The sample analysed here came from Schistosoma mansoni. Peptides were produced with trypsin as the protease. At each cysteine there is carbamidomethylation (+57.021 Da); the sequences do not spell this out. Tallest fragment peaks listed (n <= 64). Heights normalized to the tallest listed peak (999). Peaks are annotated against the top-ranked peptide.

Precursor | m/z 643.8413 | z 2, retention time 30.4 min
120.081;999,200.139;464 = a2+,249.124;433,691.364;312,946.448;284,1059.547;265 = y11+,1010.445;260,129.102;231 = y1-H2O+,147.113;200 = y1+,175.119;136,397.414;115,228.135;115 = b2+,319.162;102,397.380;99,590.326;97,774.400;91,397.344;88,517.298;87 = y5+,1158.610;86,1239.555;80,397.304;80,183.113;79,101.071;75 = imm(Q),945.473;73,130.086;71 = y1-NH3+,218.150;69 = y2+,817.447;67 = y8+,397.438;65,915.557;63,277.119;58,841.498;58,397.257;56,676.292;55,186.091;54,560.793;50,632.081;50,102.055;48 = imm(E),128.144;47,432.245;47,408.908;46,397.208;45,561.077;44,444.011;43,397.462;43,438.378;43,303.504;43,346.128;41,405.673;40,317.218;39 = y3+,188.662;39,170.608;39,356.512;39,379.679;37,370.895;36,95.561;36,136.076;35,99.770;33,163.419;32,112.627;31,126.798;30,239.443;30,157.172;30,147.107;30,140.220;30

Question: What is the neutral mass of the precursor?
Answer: From (m/z − 1.00728) × 2 we get 1285.668 Da.

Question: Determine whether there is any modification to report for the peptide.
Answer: None.

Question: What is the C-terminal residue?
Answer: Lysine (K).

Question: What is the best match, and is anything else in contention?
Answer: NLGGQNSVAEVAK (confident, 99%)

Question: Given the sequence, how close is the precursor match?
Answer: The expected m/z is 643.8386, making the error +4.2 ppm.